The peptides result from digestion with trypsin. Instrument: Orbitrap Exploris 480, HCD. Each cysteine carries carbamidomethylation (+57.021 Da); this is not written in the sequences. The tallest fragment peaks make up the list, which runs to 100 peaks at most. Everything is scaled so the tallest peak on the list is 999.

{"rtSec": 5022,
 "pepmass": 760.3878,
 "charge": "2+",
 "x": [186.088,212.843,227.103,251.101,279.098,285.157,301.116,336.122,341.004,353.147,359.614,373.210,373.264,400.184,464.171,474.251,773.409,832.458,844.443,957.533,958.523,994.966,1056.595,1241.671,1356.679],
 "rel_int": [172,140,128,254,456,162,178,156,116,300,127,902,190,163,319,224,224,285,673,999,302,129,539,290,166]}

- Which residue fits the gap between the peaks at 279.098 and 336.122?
  The two peaks differ by 57.024; this matches glycine (G), residue mass 57.021.

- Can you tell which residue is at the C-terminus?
  Lysine [K].

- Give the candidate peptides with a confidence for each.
  #1 YN(+0.98)GQVLADALTPEK (95%)

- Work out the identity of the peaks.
  186.088 [int. GQ], 227.103 [int. PE], 251.101 [a2], 279.098 [b2], 285.157 [int. GQV], 301.116 [int. N(+0.98)GQ], 336.122 [b3], 373.210 [y3], 400.184 [int. N(+0.98)GQV], 464.171 [b4], 474.251 [y4], 773.409 [y7], 844.443 [y8], 957.533 [y9], 1056.595 [y10], 1241.671 [y12], 1356.679 [y13]